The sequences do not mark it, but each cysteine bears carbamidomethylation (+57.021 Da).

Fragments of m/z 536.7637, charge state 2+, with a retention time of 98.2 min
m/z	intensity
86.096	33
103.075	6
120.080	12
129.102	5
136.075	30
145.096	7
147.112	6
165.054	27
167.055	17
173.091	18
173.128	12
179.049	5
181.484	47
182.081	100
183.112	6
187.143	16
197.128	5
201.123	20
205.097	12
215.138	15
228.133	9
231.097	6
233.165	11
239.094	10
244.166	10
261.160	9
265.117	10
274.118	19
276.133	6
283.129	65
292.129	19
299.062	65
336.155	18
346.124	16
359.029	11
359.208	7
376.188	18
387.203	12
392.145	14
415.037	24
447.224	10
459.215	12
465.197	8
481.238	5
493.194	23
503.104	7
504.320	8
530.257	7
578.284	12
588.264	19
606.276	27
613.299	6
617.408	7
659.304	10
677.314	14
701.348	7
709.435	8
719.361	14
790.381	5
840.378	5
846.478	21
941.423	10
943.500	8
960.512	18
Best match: ITEDFIATY
Assignment confidence: high
Chemical formula: C50H73N9O17; Monoisotopic mass: 1071.5124 Da; Cleavages seen: 5 of 8; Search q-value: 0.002; Source protein: 17S U2 SnRNP complex component HTATSF1 (HTATSF1, O43719); Protein positions: 63-71; Taxon: Homo sapiens; Observed mass: 1071.513 Da; Peptide ends: one end was not made by the enzyme; Residues the ladder does not order: I1-T2, E3-F5
Peaks accounted for:
86.096	33	L/I immonium
103.075	6	?
120.080	12	F immonium
129.102	5	?
136.075	30	Y immonium
145.096	7	?
147.112	6	?
165.054	27	?
167.055	17	?
173.091	18	?
173.128	12	?
179.049	5	?
181.484	47	?
182.081	100	y1
183.112	6	?
187.143	16	a2
197.128	5	b2-H2O
201.123	20	?
205.097	12	?
215.138	15	b2
228.133	9	?
231.097	6	?
233.165	11	?
239.094	10	?
244.166	10	?
261.160	9	?
265.117	10	y2-H2O
274.118	19	?
276.133	6	?
283.129	65	y2
292.129	19	?
299.062	65	?
336.155	18	y3-H2O
346.124	16	internal TED
359.029	11	?
359.208	7	?
376.188	18	internal DFI
387.203	12	?
392.145	14	internal EDF
415.037	24	?
447.224	10	internal DFIA
459.215	12	?
465.197	8	?
481.238	5	?
493.194	23	internal TEDF
503.104	7	?
504.320	8	?
530.257	7	?
578.284	12	a5
588.264	19	b5-H2O
606.276	27	b5
613.299	6	?
617.408	7	?
659.304	10	?
677.314	14	?
701.348	7	b6-H2O
709.435	8	?
719.361	14	b6
790.381	5	?
840.378	5	y7-H2O
846.478	21	?
941.423	10	y8-H2O
943.500	8	?
960.512	18	?

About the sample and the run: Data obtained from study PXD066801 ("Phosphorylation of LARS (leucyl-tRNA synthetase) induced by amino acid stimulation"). The biological source of the sample is Homo sapiens. Recorded for this sample: strain: HEK293T; material: cells; genotype: overexpression of FLAG-tagged LARS; extract: anti-FLAG affinity purification, in-gel digest of LARS band. Proteolysis: trypsin. Which instrument? Orbitrap Eclipse.